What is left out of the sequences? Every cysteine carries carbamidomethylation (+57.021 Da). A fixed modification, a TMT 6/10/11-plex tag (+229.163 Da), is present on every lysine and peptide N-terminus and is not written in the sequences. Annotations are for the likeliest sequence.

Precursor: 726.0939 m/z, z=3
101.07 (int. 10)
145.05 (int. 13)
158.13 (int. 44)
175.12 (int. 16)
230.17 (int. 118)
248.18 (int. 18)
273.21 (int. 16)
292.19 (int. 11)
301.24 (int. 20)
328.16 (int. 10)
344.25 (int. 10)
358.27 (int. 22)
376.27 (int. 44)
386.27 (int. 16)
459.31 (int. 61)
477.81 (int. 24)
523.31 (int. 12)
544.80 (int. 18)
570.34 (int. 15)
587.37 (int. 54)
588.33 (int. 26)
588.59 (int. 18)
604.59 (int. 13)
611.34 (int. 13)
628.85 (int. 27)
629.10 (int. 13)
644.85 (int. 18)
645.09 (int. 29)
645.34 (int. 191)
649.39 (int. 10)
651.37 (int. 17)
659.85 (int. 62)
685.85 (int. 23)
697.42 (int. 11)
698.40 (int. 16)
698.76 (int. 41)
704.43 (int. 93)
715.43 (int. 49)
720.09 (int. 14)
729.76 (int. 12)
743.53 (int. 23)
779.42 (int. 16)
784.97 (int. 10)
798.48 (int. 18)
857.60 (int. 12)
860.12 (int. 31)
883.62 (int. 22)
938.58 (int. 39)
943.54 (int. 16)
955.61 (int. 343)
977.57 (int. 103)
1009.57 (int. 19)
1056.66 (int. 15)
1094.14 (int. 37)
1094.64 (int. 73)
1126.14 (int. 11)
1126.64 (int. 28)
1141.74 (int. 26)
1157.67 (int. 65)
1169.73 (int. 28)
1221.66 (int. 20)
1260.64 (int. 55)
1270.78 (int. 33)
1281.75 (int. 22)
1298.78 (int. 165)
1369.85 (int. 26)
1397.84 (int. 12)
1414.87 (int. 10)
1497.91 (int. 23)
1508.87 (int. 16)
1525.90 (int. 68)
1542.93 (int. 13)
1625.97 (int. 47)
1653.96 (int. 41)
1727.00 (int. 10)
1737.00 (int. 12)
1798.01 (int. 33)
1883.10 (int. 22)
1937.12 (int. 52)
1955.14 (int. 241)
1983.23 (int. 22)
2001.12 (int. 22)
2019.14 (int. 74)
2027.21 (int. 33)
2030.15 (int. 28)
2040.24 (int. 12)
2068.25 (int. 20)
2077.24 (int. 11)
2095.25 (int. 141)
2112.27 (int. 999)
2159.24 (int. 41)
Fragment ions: 376.27 y1, 523.31 y2, 651.37 y3, 779.42 y4, 1221.66 y8, 386.27 b1, 743.53 b2, 955.61 b4, 1169.73 b6, 1298.78 b7, 1397.84 b8, 1525.90 b9, 1653.96 b10, 459.31 y2-CH4SO, 587.37 y3-CH4SO, 715.43 y4-CH4SO, 943.54 y6-CH4SO, 1157.67 y8-CH4SO, 1727.00 y11-CH4SO, 938.58 b4-NH3, 1281.75 b7-NH3, 1508.87 b9-NH3, 1737.00 b11-CH4SO, 1141.74 a6, 1270.78 a7, 1369.85 a8, 1497.91 a9, 1625.97 a10, 720.09 p-H2O³⁺, 570.34 int(KPD), 101.07 Q immonium, 230.17 cleaved tag
Possible sequences:
1) RKPDTIEVQQM(ox)K	almost certain
Chemical formula: C86[13C]12H169N22[15N]3O27S
Mass error: -2.5 ppm
Explained intensity: 32%
Bond coverage: 9 of 11
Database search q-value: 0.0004
Protein: FERM domain-containing protein (NEMVEDRAFT_v1g247943, A7SXF9)
Residues: 297-308
Species: Nematostella vectensis

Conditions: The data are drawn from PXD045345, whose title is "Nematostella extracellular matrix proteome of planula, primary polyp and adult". The sample originates from Nematostella vectensis. Sample conditions: material: decellularized mesoglea (extracellular matrix). The protease here was trypsin. Instrument | Q Exactive.